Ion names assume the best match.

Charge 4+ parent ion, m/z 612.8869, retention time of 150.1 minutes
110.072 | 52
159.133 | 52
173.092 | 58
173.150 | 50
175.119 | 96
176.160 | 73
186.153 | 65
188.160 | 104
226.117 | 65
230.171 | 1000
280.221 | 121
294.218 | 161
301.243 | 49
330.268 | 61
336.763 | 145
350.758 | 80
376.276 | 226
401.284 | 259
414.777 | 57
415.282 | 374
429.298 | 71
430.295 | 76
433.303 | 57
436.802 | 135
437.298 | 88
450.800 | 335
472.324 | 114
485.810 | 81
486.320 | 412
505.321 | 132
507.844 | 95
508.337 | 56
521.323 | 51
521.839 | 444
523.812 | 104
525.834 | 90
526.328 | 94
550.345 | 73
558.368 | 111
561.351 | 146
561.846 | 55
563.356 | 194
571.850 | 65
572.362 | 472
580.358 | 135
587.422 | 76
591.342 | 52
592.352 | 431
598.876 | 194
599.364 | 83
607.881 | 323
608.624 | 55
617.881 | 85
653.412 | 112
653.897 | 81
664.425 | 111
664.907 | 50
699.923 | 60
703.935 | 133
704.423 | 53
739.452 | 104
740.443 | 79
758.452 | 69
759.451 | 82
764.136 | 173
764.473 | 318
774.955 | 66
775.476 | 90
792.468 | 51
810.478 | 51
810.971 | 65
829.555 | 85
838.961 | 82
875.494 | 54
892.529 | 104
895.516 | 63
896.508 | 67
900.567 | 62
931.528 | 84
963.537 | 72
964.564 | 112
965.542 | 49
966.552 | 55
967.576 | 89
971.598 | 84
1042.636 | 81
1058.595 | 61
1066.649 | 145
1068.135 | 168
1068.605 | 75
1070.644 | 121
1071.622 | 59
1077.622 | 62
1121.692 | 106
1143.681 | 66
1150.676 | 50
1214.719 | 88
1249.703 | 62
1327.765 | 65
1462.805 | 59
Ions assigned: 173.092: internal AT, 230.171: tag ion, 294.218: b1^2+, 350.758: b2^2+, 376.276: y1, 415.282: b3^2+, 450.800: b4^2+, 486.320: b5^2+, 505.321: y2, 521.839: b6^2+, 525.834: y5^2+, 561.351: y6^2+, 563.356: b7-18^2+, 572.362: b7^2+, 587.422: b1, 592.352: y3, 598.876: b8-18^2+, 599.364: b8-17^2+, 607.881: b8^2+, 608.624: precursor-17^4+, 653.412: y8^2+, 664.425: b9^2+, 703.935: y9^2+, 739.452: y10^2+, 829.555: b3, 1121.692: y6
Candidates:
  [TMT6plex]-K[TMT6plex]LEAAATALATK[TMT6plex]SEK[TMT6plex] (prob. 0.99)
Modified residues: a TMT 6/10/11-plex tag on the N-terminus, a TMT 6/10/11-plex tag on K1, a TMT 6/10/11-plex tag on K12 and a TMT 6/10/11-plex tag on K15
Calculated monoisotopic mass: 2447.5135 Da
Explained intensity: 49%
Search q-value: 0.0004
Organism: Mus musculus
Measured neutral mass: 2447.518 Da
Order not fixed by the main ion series: T11-K12

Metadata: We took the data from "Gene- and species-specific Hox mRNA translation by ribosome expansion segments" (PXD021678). Species of origin: Mus musculus. Recorded for this sample: strain: C3H/10T1/2; material: cell lysate; extract: 4xS1m aptamer RNA pulldown, RNase A eluate. Enzyme used for proteolysis: trypsin. How were the spectra acquired? On LTQ Orbitrap Elite, using HCD.